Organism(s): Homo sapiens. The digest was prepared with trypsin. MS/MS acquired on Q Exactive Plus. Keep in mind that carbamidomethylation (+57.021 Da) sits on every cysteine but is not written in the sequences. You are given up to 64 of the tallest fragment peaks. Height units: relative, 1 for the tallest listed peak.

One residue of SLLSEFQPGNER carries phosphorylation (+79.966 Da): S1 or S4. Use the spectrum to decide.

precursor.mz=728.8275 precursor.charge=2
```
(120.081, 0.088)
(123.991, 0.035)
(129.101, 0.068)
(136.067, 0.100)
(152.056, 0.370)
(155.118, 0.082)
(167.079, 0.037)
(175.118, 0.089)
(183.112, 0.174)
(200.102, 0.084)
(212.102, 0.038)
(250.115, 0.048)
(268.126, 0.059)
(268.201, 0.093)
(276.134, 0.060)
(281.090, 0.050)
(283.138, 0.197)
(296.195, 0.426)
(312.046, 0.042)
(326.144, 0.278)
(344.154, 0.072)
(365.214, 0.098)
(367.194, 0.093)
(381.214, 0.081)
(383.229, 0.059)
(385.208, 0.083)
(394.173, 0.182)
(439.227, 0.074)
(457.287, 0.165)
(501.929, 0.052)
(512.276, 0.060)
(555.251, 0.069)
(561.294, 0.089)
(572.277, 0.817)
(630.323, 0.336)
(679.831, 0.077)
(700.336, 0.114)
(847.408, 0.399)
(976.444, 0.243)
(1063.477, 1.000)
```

Placement on S1 fits b2 at 281.090, b3 at 394.173 and y9 at 1063.477; placement on S4 does not. S1 bears the modification, and the peptide is S[+79.9663]LLSEFQPGNER.

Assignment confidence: high, 99%
Peak annotations: [(120.081, "imm F"), (175.118, "y1"), (183.112, "b2-H3PO4"), (276.134, "int(FQ)"), (281.090, "b2"), (283.138, "int(QPG)"), (296.195, "b3-H3PO4"), (383.229, "b4-H3PO4"), (394.173, "b3"), (555.251, "y5-NH3"), (572.277, "y5"), (679.831, "precursor-H3PO4 2+"), (700.336, "y6"), (847.408, "y7"), (976.444, "y8"), (1063.477, "y9")]